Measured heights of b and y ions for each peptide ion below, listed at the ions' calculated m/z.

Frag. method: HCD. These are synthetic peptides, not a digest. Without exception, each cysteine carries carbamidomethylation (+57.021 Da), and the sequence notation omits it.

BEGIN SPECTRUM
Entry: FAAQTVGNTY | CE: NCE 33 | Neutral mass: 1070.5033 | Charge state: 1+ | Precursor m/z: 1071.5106
m/z	Abundance	annotation
890.437	42	b9
789.389	42	b8
782.368	32	y7
675.346	96	b7
654.309	128	y6
618.325	181	b6
553.262	170	y5
519.256	574	b5
454.193	32	y4
418.208	553	b4
397.172	64	y3
290.150	574	b3
219.113	999	b2
182.081	53	y1
END SPECTRUM

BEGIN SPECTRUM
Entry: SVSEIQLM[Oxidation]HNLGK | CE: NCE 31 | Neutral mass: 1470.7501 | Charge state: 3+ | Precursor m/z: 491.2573
m/z	Abundance	annotation
1069.582	20	y9
956.498	60	y8
828.440	110	y7
715.356	80	y6
663.330	10	b12 2+
644.325	90	b6
643.332	400	y11 2+
634.819	30	b11 2+
599.816	40	y10 2+
568.320	90	y5
535.295	170	y9 2+
516.266	10	b5
478.753	40	y8 2+
431.261	50	y4
414.723	20	y7 2+
317.218	30	y3
204.134	100	y2
187.108	210	b2
159.113	999	y3 2+
147.113	110	y1
END SPECTRUM

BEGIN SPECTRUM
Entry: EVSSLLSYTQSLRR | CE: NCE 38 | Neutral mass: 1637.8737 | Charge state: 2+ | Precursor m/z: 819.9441
m/z	Abundance	annotation
1464.769	118	b13
1410.770	88	y12
1123.622	264	y9
1010.538	382	y8
923.506	147	y7
760.442	176	y6
755.423	353	y13 2+
705.889	411	y12 2+
662.373	176	y11 2+
659.395	59	y5
629.350	29	b6
618.857	118	y10 2+
562.315	147	y9 2+
531.336	59	y4
516.266	147	b5
505.773	147	y8 2+
462.257	88	y7 2+
444.304	29	y3
403.182	264	b4
331.220	59	y2
316.150	147	b3
229.118	529	b2
175.119	999	y1
END SPECTRUM

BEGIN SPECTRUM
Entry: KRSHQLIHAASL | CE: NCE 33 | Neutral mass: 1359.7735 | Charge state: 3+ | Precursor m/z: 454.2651
m/z	Abundance	annotation
863.521	90	b7
750.437	30	b6
724.435	20	y7
637.353	20	b5
615.347	120	b11 2+
611.351	20	y6
571.831	280	b10 2+
536.312	430	b9 2+
509.294	80	b4
500.794	999	b8 2+
498.267	20	y5
432.264	170	b7 2+
375.722	110	b6 2+
361.208	10	y4
319.180	70	b5 2+
290.171	20	y3
255.151	130	b4 2+
219.134	470	y2
132.102	340	y1
110.071	280	Imm-H
END SPECTRUM

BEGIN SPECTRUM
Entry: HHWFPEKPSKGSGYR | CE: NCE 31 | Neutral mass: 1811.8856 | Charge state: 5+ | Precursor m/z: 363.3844
m/z	Abundance	annotation
851.437	310	y8
754.384	360	y7
667.352	220	y6
608.273	280	b4
603.317	50	y11 2+
554.791	50	y10 2+
539.257	999	y5
490.270	150	y9 2+
482.236	180	y4
461.204	340	b3
426.222	539	y8 2+
402.547	290	y11 3+
395.204	270	y3
377.696	180	y7 2+
338.182	160	y2
334.180	180	y6 2+
304.640	40	b4 2+
284.484	120	y8 3+
275.125	959	b2
231.106	100	b3 2+
175.119	639	y1
138.066	110	b2 2+
END SPECTRUM

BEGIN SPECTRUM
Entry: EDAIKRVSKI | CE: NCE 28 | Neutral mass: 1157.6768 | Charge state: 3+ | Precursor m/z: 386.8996
m/z	Abundance	annotation
899.495	30	b8
730.493	80	y6
602.398	30	y5
515.324	290	y9 2+
514.298	999	b9 2+
457.811	290	y8 2+
450.251	120	b8 2+
446.297	10	y4
422.292	200	y7 2+
365.750	310	y6 2+
347.229	20	y3
316.114	20	b3
301.703	50	y5 2+
260.197	30	y2
245.077	50	b2
132.102	120	y1
END SPECTRUM

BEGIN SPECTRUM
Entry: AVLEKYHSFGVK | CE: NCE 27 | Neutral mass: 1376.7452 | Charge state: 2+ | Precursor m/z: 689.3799
m/z	Abundance	annotation
1231.647	140	b11
1207.647	230	y10
1132.579	20	b10
1094.563	270	y9
1075.557	60	b9
965.520	290	y8
928.489	40	b8
841.457	100	b7
837.425	559	y7
704.398	130	b6
674.362	320	y6
653.861	170	y11 2+
616.327	140	b11 2+
604.327	999	y10 2+
566.793	90	b10 2+
547.785	200	y9 2+
541.334	60	b5
537.303	210	y5
483.264	100	y8 2+
450.271	70	y4
421.232	10	b7 2+
413.239	180	b4
303.203	130	y3
284.197	220	b3
246.181	50	y2
171.113	280	b2
147.113	170	y1
END SPECTRUM

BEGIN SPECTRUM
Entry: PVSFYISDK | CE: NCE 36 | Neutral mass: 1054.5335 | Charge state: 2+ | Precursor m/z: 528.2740
m/z	Abundance	annotation
958.488	310	y8
859.420	999	y7
772.388	160	y6
625.319	330	y5
594.292	50	b5
462.256	420	y4
431.229	50	b4
349.172	839	y3
284.160	180	b3
262.140	200	y2
197.128	440	b2
147.113	200	y1
END SPECTRUM

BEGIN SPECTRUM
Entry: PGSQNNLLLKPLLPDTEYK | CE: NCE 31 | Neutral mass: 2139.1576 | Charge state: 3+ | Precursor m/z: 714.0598
m/z	Abundance	annotation
1429.830	10	y12
1388.826	10	b13
1316.746	50	y11
1203.662	91	y10
1075.567	999	y9
1065.605	91	b10
1022.060	161	y18 2+
993.549	61	y17 2+
978.514	121	y8
950.033	20	y16 2+
937.510	313	b9
916.002	61	b17 2+
886.004	40	y15 2+
865.430	242	y7
851.480	10	b16 2+
828.982	10	y14 2+
824.426	353	b8
800.956	50	b15 2+
771.961	20	y13 2+
752.346	908	y6
715.419	20	y12 2+
711.342	373	b7
694.917	20	b13 2+
658.877	20	y11 2+
655.293	20	y5
638.375	20	b12 2+
602.335	151	y10 2+
598.258	232	b6
581.833	71	b11 2+
540.266	252	y4
538.287	343	y9 2+
484.215	81	b5
439.219	40	y3
433.219	10	y7 2+
376.677	30	y6 2+
370.172	121	b4
310.176	383	y2
242.114	61	b3
155.081	141	b2
147.113	192	y1
END SPECTRUM

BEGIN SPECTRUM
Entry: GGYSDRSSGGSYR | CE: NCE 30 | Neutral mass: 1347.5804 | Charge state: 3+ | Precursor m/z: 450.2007
m/z	Abundance	annotation
924.381	10	b10
867.359	10	b9
810.338	20	b8
723.306	20	b7
713.321	60	y7
646.287	20	y12 2+
636.274	40	b6
626.289	80	y6
617.776	280	y11 2+
539.257	150	y5
536.244	999	y10 2+
492.728	859	y9 2+
482.236	60	y4
435.215	230	y8 2+
425.214	30	y3
338.182	30	y2
278.114	20	b3
175.119	120	y1
115.050	50	b2
END SPECTRUM

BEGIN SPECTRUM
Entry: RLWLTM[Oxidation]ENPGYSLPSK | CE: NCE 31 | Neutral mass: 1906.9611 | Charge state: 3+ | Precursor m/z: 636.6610
m/z	Abundance	annotation
1214.599	30	b10
1091.537	40	y10
1060.524	290	b8
962.494	90	y9
946.482	240	b7
848.451	999	y8
817.439	220	b6
751.398	350	y7
694.377	200	y6
670.404	360	b5
579.292	20	b9 2+
569.356	470	b4
531.314	180	y5
530.766	20	b8 2+
481.751	30	y9 2+
473.744	50	b7 2+
456.272	210	b3
444.282	140	y4
424.729	579	y8 2+
335.705	30	b5 2+
331.198	879	y3
270.192	90	b2
234.145	120	y2
147.113	230	y1
END SPECTRUM

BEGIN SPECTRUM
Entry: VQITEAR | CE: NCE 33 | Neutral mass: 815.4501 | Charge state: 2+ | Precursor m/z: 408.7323
m/z	Abundance	annotation
717.389	200	y6
589.330	999	y5
571.309	40	b5
476.246	470	y4
375.199	90	y3
246.156	430	y2
228.134	340	b2
175.119	220	y1
END SPECTRUM

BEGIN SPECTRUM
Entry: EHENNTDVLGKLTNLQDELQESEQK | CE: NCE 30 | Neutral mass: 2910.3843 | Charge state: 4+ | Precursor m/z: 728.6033
m/z	Abundance	annotation
1233.559	90	y10
1105.501	949	y9
1052.464	390	b9
1025.987	420	b18 2+
990.474	380	y8
987.013	120	y17 2+
961.466	250	b17 2+
939.380	839	b8
930.471	260	y16 2+
861.431	759	y7
840.312	869	b7
839.923	350	b15 2+
783.381	699	b14 2+
748.347	999	y6
726.360	110	b13 2+
675.836	200	b12 2+
624.237	80	b5
620.289	899	y5
491.246	759	y4
470.194	100	b8 2+
431.219	80	y7 2+
420.660	220	b7 2+
404.214	100	y3
396.151	90	b3
275.171	230	y2
267.109	240	b2
147.113	320	y1
END SPECTRUM

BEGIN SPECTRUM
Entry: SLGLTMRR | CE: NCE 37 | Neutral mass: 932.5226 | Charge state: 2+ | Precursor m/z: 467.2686
m/z	Abundance	annotation
759.418	100	b7
733.414	400	y6
676.392	137	y5
563.308	200	y4
462.261	62	y3
423.753	312	y7 2+
371.229	12	b4
367.211	275	y6 2+
338.700	100	y5 2+
331.220	25	y2
282.158	50	y4 2+
258.145	500	b3
201.123	512	b2
175.119	999	y1
END SPECTRUM